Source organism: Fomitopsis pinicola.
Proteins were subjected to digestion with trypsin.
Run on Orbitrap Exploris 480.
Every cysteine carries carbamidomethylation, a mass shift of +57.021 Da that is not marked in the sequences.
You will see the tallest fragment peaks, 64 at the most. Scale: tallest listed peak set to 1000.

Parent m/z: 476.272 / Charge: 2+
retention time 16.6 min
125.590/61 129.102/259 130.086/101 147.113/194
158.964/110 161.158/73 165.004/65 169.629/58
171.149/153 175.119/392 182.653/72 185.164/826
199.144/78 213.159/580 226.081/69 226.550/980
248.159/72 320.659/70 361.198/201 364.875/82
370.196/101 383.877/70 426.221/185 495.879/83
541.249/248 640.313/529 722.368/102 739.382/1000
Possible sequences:
1. LVVVDNHR - 0.99
Mods: none
Measured neutral mass: 950.529 Da
Stretches of unproven order: L1-V2, N6-H7
Fragment matches: 171.149 (internal VV-CO), 175.119 (y1), 185.164 (a2), 199.144 (internal VV), 213.159 (b2), 320.659 (y5^2), 370.196 (y6^2), 426.221 (y3), 541.249 (y4), 640.313 (y5), 722.368 (y6-NH3), 739.382 (y6)